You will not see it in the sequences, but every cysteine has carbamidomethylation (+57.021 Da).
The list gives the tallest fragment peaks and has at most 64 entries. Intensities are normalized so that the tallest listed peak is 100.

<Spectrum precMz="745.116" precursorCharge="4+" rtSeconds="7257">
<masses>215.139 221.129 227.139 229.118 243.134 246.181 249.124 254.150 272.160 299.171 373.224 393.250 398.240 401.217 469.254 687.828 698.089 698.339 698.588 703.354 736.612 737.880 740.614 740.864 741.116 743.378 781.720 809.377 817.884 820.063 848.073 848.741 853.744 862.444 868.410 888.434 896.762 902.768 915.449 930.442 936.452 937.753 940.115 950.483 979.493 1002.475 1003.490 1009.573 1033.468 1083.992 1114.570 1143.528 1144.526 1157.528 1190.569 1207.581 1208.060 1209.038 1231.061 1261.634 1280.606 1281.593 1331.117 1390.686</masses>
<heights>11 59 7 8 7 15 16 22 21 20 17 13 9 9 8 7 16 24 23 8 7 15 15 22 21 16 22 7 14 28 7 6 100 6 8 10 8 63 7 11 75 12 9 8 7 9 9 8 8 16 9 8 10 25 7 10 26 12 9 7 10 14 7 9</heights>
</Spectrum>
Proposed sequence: GLTFTDDLERPEEQRFNMLYEFVK [0.99]
Modifications: none | Molecular formula: C134H201N33O42S | Theoretical neutral mass: 2976.4328 Da | Bonds covered: 11 of 23 | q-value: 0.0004 | Protein: Eukaryotic translation initiation factor 5 (NEMVEDRAFT_v1g99103, A7RZU8) | Location: 229-252 | Taxon: Nematostella vectensis | Stretches of unproven order: G1-L2, L8-R10, P11-E12, Q14-E21, V23-K24
Identified fragments: internal LT at 215.139, internal TF-CO at 221.129, internal DL at 229.118, internal LE at 243.134, y2 at 246.181, internal TF at 249.124, b3-H2O at 254.150, b3 at 272.160, y3 at 393.250, b4-H2O at 401.217, b12^2 at 687.828, y11^2 at 737.880, p-H2O^4 at 740.614, p-NH3^4 at 740.864, p-NH3^4 isotope at 741.116, y17^3 at 743.378, y18^3 at 781.720, y19^3 at 820.063, y20^3 at 853.744, y21^3 at 902.768, y14^2 at 915.449, y22^3 at 936.452, y17^2 at 1114.570

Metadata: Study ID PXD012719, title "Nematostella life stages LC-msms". The sample was taken from Nematostella vectensis. Proteins were subjected to digestion with trypsin. Mass spectrometer: Q Exactive. Fragmentation method: HCD.